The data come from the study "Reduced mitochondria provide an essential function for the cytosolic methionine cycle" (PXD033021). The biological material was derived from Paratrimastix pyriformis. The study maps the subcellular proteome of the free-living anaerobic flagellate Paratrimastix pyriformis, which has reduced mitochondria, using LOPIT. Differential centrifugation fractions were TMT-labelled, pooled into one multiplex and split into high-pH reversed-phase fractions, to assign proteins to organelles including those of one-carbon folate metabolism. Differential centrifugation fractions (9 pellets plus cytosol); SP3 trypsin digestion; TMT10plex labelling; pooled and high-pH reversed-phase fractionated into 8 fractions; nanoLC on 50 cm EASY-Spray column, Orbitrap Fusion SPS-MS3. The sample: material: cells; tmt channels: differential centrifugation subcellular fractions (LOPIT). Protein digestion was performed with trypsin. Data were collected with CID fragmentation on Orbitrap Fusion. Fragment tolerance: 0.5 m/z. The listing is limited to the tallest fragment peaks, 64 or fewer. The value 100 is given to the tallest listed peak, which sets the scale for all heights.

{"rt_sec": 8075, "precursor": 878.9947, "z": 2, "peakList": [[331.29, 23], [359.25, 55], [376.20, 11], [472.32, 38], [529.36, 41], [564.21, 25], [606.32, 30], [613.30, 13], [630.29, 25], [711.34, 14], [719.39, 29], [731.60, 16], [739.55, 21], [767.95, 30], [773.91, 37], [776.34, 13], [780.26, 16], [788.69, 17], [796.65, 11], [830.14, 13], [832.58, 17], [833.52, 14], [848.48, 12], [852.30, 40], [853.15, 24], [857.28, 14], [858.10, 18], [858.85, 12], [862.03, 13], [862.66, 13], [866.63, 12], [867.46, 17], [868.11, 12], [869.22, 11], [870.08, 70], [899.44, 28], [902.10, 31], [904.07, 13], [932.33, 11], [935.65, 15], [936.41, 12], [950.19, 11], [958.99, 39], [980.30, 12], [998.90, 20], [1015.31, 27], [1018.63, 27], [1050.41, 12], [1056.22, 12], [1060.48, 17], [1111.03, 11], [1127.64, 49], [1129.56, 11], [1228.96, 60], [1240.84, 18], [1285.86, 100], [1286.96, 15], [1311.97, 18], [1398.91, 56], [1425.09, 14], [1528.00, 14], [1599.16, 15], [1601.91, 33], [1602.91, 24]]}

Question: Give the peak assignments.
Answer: 630.29 is y6; 1018.63 is y9; 1228.96 is y11; 1285.86 is y12; 1398.91 is y13; 359.25 is b1; 472.32 is b2; 529.36 is b3; 739.55 is b5; 899.44 is b6; 1127.64 is b8; 1240.84 is b9; 331.29 is a1; 870.08 is precursor-18^2+; 1286.96 is y12 iso1

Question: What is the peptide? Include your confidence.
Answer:
* (tmt)-ELGPLC(cam)VELAIASR (0.99)